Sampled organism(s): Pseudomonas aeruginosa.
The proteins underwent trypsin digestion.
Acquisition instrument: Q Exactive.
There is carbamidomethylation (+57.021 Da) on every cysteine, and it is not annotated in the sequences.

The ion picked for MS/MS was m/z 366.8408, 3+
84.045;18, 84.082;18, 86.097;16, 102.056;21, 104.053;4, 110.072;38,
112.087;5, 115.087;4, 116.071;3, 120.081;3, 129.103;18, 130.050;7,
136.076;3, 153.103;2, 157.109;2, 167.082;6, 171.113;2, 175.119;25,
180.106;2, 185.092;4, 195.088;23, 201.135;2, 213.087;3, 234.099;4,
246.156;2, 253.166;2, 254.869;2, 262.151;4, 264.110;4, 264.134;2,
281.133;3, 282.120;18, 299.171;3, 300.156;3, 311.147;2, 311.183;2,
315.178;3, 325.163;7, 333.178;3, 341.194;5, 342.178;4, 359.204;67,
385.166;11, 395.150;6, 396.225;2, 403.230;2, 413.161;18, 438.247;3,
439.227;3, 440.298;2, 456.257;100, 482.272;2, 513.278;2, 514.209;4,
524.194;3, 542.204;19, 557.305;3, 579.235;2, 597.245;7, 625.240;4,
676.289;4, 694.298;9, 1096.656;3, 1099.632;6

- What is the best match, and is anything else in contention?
  * HGSMETPPSR	90%

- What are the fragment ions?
  456.257 → y4
359.204 → y3
110.072 → immonium H
175.119 → y1
195.088 → b2
102.056 → immonium E
542.204 → b5
413.161 → b4
282.120 → b3
84.045 → immonium E-H2O
385.166 → a4
395.150 → b4-H2O
167.082 → internal-PS-H2O
341.194 → y3-H2O
112.087 → immonium R-NH3
625.240 → b6-H2O
185.092 → internal-PS
342.178 → y3-NH3
264.110 → b3-H2O
104.053 → immonium M
514.209 → a5
262.151 → y2
557.305 → y5
524.194 → b5-H2O
438.247 → y4-H2O
439.227 → y4-NH3
180.106 → y3^2
157.109 → y1-H2O